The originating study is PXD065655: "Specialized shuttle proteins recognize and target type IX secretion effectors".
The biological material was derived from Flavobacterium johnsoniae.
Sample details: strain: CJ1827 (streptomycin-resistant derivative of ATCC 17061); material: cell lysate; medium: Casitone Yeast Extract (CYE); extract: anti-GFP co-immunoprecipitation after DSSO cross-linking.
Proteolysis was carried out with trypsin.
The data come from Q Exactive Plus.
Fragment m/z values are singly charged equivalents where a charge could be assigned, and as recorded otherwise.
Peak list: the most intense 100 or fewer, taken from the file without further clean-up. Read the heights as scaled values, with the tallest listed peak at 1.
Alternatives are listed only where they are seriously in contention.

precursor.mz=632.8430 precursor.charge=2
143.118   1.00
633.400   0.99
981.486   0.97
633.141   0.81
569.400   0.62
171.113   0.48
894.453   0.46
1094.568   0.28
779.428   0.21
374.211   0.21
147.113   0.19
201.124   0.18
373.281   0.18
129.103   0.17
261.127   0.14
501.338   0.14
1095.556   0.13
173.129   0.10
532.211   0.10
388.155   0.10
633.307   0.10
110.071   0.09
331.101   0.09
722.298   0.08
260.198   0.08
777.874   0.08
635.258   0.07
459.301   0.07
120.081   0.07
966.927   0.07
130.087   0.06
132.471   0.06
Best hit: GILSDYDQLIK 99%
Modified residues: none | Chemical formula: C57H93N13O19 | Calculated mass: 1263.6711 Da | Precursor mass error: +0.3 ppm | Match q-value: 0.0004 | Protein: Uncharacterized protein (SAMN05444388_10469, A0A1M5M769) | Species: Flavobacterium johnsoniae | Precursor neutral mass: 1263.671 Da
Annotated peaks:
129.103  y1-H2O+
130.087  y1-NH3+
143.118  a2+
147.113  y1+
171.113  b2+
173.129  internal LS-CO
201.124  internal LS
260.198  y2+
373.281  y3+
501.338  y4+
779.428  y6+
894.453  y7+
981.486  y8+
1094.568  y9+